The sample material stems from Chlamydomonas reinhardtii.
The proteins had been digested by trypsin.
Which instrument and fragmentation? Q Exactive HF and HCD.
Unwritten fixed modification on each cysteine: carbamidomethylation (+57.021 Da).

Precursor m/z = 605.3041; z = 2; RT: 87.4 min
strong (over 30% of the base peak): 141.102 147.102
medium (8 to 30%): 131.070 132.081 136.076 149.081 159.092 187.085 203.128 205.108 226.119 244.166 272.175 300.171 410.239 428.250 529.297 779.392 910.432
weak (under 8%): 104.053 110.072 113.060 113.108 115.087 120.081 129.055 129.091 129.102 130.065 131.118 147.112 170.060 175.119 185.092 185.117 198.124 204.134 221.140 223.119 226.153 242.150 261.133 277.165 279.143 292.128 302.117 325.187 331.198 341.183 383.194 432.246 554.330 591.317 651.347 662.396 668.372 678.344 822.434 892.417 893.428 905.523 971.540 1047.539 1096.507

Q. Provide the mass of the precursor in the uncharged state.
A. The expression (m/z − 1.00728) × 2 evaluates to 1208.594 Da.

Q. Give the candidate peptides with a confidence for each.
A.
  LWMTSYPSPK (99%)

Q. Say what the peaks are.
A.
104.053	M immonium
129.102	y1-18
136.076	Y immonium
147.112	y1
159.092	W immonium
226.153	y2-18
244.166	y2
272.175	a2
300.171	b2
331.198	y3
410.239	y4-18
428.250	y4
591.317	y5
678.344	y6
779.392	y7
892.417	y8-18
893.428	y8-18 13C
910.432	y8
1096.507	y9

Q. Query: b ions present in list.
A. b2.

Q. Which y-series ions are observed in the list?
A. y1, y2, y3, y4, y5, y6, y7, y8 and y9.

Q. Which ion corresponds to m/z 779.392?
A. At m/z 779.392: y7, corresponding to the last 7 residues (TSYPSPK), charge 1+.

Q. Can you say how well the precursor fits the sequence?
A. Theory gives m/z 605.3023; the error is then +3.0 ppm.